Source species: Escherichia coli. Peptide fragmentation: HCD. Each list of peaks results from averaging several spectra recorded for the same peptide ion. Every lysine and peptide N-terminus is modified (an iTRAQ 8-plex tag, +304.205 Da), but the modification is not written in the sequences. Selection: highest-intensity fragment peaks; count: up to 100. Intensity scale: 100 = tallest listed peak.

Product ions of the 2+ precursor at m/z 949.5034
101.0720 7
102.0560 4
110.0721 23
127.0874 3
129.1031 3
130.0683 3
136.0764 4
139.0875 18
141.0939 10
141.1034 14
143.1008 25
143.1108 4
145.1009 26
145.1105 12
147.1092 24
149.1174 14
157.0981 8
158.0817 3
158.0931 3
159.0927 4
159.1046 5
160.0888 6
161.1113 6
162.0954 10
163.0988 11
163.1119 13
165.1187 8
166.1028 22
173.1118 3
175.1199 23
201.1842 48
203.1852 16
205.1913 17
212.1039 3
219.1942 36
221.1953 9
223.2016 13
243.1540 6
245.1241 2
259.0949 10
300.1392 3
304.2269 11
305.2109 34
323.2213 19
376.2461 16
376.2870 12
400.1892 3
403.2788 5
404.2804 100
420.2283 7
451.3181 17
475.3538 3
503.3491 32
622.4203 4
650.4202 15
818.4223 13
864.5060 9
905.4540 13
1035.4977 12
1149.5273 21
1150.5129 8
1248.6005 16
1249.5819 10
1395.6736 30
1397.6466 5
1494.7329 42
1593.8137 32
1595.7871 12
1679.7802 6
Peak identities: y1 +R at 175.1199; y4 +ASS at 420.2283; y8 at 818.4223; y9 +S at 905.4540; y11 +DE at 1149.5273; y12 +V at 1248.6005; y13 +F at 1395.6736; y14 +V at 1494.7329; b1 +V at 404.2804; b2 +V at 503.3491; b3 +F at 650.4202; b5 +VD at 864.5060; y1-17 at 158.0931; y2-17 at 245.1241; a1 at 376.2870; a2 at 475.3538; a3 at 622.4203; internal-PMA at 300.1392; imm E at 102.0560; cleaved tag at 305.2109; y11 iso1 at 1150.5129
Candidate sequences:
#1 VVFVDESPMAVASSR	99%
Modified residues: only the fixed ones; Chemical formula: C76[13C]7H136N21[15N]O26S; Calculated monoisotopic mass: 1896.9922 Da; Cleavages seen: 9 of 14; Order taken from the database: P8-V11, A12-S14